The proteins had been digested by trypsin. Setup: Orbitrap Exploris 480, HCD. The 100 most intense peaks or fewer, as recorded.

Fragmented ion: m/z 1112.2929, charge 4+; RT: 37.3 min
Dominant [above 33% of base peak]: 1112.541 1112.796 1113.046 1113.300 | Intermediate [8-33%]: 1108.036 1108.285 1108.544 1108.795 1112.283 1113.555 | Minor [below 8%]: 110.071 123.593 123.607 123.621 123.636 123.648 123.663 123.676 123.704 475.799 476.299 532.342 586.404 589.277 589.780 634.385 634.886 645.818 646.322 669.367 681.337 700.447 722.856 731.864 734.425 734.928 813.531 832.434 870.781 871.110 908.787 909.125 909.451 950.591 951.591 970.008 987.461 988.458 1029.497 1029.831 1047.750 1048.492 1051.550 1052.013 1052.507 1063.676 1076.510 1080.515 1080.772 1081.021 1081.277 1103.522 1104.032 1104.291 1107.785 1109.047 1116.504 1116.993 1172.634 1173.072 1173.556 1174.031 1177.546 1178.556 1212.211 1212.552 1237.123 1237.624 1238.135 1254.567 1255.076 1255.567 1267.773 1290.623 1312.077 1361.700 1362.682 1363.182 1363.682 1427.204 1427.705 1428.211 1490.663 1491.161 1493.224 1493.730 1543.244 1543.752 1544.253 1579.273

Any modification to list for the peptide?
No, none.

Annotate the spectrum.
y5 = 586.404, y6 = 700.447, y7 = 813.531, y8 = 950.591, y8^2 = 475.799, y9 = 1063.676, y9^2 = 532.342, y11 = 1267.773, y11^2 = 634.385, y13^2 = 734.425, y17^2 = 970.008, y18^2 = 1051.550, y21^2 = 1237.123, y22^3 = 870.781, y24^2 = 1362.682, y24^3 = 908.787, y25^2 = 1427.204, y27^2 = 1543.244, b6 = 669.367, b7 = 832.434, b9 = 1048.492, b10 = 1177.546, b10^2 = 589.277, b11 = 1290.623, b11^2 = 645.818, b12^2 = 681.337, b13^2 = 731.864, b18^2 = 987.461, b20^2 = 1116.504, b22^2 = 1254.567, b13-H2O^2 = 722.856, parent-H2O^4 = 1107.785, parent-NH3^4 = 1108.036, imm. H = 110.071, y8^2+i = 476.299, b10^2+i = 589.780, y11^2+i = 634.886, b11^2+i = 646.322, y13^2+i = 734.928, y22^3+i = 871.110, y24^3+i = 909.125, y8+i = 951.591, parent-NH3^4+i = 1108.285, parent-NH3^4+2i = 1108.544, parent-NH3^4+3i = 1108.795, b10+i = 1178.556, y21^2+i = 1237.624, y21^2+2i = 1238.135, b22^2+i = 1255.076, b22^2+2i = 1255.567, y24^2+i = 1363.182, y24^2+2i = 1363.682, y25^2+i = 1427.705, y25^2+2i = 1428.211, y27^2+i = 1543.752, y27^2+2i = 1544.253

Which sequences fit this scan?
RSPQSLYSEEIATMEGGHEELYNQNDAEGFIHLNGLRLK [very strong, 99%]